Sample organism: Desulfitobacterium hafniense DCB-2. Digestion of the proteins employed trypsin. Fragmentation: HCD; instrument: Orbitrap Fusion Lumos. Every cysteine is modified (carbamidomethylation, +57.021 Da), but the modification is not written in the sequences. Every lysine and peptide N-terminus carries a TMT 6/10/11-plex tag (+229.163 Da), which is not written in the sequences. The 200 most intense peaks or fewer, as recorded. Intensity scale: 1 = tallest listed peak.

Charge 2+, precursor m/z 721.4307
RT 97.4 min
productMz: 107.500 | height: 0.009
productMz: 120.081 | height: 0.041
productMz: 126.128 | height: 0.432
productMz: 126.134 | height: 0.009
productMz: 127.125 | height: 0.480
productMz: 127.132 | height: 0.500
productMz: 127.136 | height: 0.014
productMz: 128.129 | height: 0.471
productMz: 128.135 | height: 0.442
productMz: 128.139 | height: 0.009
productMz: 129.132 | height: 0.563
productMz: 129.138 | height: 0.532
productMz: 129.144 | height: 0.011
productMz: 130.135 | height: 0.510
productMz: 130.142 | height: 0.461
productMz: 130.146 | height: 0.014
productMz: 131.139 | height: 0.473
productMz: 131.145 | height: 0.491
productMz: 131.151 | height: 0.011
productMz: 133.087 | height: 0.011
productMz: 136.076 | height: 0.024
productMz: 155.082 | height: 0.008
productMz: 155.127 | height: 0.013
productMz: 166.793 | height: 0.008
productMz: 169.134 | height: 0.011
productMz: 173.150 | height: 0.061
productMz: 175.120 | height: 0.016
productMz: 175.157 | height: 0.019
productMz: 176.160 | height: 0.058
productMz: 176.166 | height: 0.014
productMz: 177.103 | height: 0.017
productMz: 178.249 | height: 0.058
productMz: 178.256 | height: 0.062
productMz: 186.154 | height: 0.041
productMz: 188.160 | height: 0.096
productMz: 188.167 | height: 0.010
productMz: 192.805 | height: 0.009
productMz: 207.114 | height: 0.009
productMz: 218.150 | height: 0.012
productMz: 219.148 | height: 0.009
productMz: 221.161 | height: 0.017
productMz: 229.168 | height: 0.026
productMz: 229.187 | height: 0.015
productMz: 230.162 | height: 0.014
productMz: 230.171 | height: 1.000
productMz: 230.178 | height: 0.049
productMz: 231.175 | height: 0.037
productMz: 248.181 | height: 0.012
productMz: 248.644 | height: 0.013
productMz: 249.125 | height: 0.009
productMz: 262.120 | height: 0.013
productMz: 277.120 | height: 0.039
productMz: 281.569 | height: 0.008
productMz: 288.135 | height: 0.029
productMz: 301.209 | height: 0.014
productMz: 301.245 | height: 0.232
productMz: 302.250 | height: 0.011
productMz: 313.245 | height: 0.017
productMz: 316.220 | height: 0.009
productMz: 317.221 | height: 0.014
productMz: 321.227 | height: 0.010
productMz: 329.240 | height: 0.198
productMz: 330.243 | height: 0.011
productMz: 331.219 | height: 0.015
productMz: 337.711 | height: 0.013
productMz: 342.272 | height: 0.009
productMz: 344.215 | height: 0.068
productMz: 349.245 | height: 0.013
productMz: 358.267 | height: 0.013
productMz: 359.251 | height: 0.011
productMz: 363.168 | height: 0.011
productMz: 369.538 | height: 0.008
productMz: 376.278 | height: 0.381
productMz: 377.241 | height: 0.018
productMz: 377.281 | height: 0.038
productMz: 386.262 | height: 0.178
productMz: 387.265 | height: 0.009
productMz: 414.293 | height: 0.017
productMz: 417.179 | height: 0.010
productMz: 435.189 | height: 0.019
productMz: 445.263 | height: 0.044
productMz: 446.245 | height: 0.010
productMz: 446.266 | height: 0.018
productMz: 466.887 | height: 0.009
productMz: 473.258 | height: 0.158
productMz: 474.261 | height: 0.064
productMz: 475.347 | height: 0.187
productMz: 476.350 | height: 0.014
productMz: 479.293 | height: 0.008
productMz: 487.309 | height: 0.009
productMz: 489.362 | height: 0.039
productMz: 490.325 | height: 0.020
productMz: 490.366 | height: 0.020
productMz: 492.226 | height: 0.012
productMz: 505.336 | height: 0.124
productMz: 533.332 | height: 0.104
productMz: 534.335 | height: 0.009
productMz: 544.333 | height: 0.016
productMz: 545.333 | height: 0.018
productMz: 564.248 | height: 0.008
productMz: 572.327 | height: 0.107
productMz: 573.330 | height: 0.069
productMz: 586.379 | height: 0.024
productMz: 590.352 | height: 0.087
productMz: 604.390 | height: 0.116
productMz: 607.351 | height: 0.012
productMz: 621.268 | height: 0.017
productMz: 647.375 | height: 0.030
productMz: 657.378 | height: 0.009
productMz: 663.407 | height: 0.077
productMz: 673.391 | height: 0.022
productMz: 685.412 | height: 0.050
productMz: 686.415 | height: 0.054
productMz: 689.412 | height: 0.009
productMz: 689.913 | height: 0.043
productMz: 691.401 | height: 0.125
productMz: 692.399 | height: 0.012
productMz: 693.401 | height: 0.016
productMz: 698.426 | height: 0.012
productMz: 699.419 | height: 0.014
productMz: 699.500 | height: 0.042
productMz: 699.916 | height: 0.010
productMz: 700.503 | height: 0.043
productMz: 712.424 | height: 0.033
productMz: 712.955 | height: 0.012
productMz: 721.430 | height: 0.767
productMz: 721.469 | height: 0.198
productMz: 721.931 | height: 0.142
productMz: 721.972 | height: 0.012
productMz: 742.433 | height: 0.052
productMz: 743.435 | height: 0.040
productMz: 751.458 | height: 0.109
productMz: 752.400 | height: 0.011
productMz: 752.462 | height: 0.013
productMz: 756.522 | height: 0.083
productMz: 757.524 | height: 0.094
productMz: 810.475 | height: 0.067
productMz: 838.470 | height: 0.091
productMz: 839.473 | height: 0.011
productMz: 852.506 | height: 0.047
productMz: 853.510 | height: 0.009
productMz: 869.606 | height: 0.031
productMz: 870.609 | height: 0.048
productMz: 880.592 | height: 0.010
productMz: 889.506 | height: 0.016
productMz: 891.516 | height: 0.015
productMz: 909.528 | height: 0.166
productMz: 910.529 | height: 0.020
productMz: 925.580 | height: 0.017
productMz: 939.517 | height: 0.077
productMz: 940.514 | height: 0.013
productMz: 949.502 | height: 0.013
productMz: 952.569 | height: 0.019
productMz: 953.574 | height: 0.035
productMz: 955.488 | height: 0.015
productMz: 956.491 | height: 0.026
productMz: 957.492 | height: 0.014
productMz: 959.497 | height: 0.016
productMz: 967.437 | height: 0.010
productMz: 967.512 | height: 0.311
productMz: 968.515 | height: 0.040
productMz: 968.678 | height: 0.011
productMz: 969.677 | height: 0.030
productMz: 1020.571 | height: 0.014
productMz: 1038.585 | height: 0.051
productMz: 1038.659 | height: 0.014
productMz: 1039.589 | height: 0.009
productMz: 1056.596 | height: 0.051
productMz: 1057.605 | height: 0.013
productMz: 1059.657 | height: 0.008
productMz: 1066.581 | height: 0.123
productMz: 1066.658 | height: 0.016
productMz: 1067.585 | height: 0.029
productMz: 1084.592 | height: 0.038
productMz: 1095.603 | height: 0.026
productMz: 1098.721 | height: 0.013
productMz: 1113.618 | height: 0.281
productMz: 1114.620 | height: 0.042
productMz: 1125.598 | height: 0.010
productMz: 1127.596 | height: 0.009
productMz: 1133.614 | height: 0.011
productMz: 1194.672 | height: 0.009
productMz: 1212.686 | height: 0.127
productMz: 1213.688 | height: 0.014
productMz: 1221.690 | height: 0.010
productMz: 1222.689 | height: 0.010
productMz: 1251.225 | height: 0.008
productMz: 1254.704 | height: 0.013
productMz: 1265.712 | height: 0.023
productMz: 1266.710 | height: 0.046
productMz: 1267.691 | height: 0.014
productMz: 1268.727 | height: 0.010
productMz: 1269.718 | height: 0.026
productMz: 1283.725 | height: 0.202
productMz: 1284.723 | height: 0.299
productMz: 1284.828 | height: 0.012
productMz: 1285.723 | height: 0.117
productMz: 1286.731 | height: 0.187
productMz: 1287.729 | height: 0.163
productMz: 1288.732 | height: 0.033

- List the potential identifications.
  VGFGTFEVK
How sure: confident, 99%

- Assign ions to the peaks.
  immonium F 120.081, tag reporter 126.128, tag reporter 126.134, tag reporter 127.125, tag reporter 127.132, tag reporter 127.136, tag reporter 128.129, tag reporter 128.135, tag reporter 128.139, tag reporter 129.132, tag reporter 129.138, tag reporter 129.144, tag reporter 130.135, tag reporter 130.142, tag reporter 130.146, tag reporter 131.139, tag reporter 131.145, tag reporter 131.151, intact tag 230.171, intact tag isotope 231.175, int(TF) 249.125, int(GFG) 262.120, int(FE) 277.120, a1 301.245, a1 isotope 302.250, b1 329.240, b1 isotope 330.243, a2 358.267, y1-NH3 359.251, int(GFGT) 363.168, y1 376.278, y1 isotope 377.281, b2 386.262, b2 isotope 387.265, int(GTFE) 435.189, y2 475.347, y2 isotope 476.350, a3 505.336, b3 533.332, b3 isotope 534.335, y3-H2O 586.379, b4 590.352, y3 604.390, a5 663.407, b5-H2O 673.391, b5 691.401, b5 isotope 692.399, prec-H2O++ 712.424, prec++ 721.430, prec++ isotope 721.931, y4 751.458, y4 isotope 752.462, a6 810.475, b6 838.470, b6 isotope 839.473, y5 852.506, y5 isotope 853.510, y6-H2O 891.516, y6 909.528, y6 isotope 910.529, a7 939.517, a7 isotope 940.514, b7-H2O 949.502, b7 967.512, b7 isotope 968.515, y7-H2O 1038.585, y7-H2O isotope 1039.589, y7 1056.596, y7 isotope 1057.605, b8 1066.581, b8 isotope 1067.585, y8-H2O 1095.603, y8 1113.618, y8 isotope 1114.620

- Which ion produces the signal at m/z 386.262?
  Peak at m/z 386.262, assigned b2: the first 2 residues (VG), charge 1+.

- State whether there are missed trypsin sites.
  Missed cleavages: none.